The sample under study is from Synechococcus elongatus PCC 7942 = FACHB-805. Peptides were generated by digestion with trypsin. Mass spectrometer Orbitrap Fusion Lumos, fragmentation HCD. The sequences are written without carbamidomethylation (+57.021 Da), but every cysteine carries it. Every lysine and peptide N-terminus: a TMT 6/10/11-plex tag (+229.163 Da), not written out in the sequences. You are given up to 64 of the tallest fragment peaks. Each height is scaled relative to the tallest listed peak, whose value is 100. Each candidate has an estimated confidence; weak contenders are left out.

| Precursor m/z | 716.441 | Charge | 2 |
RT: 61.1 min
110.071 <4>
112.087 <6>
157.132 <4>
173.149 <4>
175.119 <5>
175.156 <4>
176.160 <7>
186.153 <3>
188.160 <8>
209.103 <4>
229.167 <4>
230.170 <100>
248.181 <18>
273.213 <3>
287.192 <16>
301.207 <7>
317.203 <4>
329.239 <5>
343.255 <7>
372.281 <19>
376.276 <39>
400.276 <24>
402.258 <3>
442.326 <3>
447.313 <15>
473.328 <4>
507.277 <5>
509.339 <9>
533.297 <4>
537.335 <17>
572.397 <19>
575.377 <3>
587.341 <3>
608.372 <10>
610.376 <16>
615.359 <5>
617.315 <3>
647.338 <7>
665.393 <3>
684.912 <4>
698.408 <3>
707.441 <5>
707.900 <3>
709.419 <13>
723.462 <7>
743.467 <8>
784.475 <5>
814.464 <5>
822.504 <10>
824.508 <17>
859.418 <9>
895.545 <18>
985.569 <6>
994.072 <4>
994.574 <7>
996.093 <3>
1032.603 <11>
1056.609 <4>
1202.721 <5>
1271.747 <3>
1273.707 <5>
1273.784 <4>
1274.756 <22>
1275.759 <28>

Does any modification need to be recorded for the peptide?
No, there is none to report.

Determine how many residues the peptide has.
Peptide length = 9 residues.

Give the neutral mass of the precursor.
Multiplying (m/z − 1.00728) by 2 gives a neutral mass of 1430.867 Da.

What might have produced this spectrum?
GIHATIYAK (prob. 0.99)

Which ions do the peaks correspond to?
H immonium: 110.07
internal-HA: 209.10
whole tag: 230.17
b1: 287.19
a2: 372.28
y1: 376.28
b2: 400.28
y2: 447.31
a3: 509.34
b3: 537.34
b4: 608.37
y3: 610.38
parent-H2O++: 707.44
b5: 709.42
y4: 723.46
b6: 822.50
y5: 824.51
y6: 895.55
b7: 985.57
y7: 1032.60
b8: 1056.61